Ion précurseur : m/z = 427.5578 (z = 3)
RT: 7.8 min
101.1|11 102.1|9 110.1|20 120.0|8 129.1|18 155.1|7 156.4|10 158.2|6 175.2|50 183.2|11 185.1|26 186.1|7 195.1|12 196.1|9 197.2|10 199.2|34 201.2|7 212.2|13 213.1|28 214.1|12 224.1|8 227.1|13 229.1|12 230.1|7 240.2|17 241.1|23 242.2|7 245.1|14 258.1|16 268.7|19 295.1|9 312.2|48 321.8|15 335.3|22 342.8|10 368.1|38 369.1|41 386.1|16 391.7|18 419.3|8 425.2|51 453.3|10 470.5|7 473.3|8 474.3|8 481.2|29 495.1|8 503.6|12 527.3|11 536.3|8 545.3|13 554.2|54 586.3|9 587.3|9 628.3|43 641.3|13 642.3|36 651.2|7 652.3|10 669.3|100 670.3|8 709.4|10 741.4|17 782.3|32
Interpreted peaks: {"175.2": "y1", "312.2": "y2", "425.2": "y3", "213.1": "y3(2+)", "554.2": "y4", "669.3": "y5", "335.3": "y5(2+)", "782.3": "y6", "391.7": "y6(2+)", "258.1": "b2", "386.1": "b3", "158.2": "y1-NH3", "295.1": "y2-NH3", "536.3": "y4-H2O", "651.2": "y5-H2O", "652.3": "y5-NH3", "241.1": "b2-NH3", "368.1": "b3-H2O", "481.2": "b4-H2O", "709.4": "b6-H2O", "101.1": "a1", "110.1": "immonium H", "670.3": "y5 M+1"}
Proposed peptide: QEQLLDEIHR, confident
Modifications: none
Molecular formula: C54H89N17O19
Monoisotopic mass: 1279.6521 Da
Precursor mass error: -0.4 ppm

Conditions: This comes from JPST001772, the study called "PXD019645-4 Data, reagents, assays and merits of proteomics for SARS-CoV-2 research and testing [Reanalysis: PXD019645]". The digesting enzyme was trypsin. MS instrument: Orbitrap Fusion Lumos. The fragment scans are low resolution (about ±0.5 m/z).